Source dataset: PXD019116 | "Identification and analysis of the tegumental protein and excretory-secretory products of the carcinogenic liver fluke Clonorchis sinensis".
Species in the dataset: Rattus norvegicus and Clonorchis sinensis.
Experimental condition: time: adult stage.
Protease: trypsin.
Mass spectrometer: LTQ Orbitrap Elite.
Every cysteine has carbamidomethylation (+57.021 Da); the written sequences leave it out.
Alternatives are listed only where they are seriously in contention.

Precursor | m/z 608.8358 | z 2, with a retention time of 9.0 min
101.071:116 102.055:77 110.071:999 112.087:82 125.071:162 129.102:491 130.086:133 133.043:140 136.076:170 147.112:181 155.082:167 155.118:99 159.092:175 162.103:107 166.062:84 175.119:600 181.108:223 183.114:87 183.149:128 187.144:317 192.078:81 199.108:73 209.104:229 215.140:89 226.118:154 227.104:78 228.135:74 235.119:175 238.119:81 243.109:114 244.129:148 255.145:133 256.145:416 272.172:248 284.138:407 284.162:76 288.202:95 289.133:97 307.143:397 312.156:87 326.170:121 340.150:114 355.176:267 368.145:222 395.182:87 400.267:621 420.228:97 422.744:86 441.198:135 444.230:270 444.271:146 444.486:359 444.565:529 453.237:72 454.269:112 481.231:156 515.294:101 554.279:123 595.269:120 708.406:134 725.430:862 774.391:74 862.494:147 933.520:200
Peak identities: 175.119 [y1 +R], 272.172 [y2 +P], 400.267 [y3 +K], 515.294 [y4 +D], 725.430 [y6 +PI], 862.494 [y7 +H], 933.520 [y8 +A], 284.138 [b2 +PW], 355.176 [b3 +A], 255.145 [y2-NH3], 708.406 [y6-NH3], 422.744 [y7-H2O++], 256.145 [a2], 181.108 [int AH-CO], 209.104 [int AH], 235.119 [int HP], 244.129 [int DK], 326.170 [int PID], 395.182 [int WAH], 454.269 [int PIDK], 110.071 [immonium H], 112.087 [immonium R-NH3], 159.092 [immonium W]
Top hit: PWAHPIDKPR
Reliability: 0.99
Modifications: none
Molecular formula: C57H85N17O13
Calculated mass: 1215.6513 Da
Precursor error: +4.7 ppm
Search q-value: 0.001
Termini: one end was not made by the enzyme
Stretches of unproven order: P1-W2, P5-I6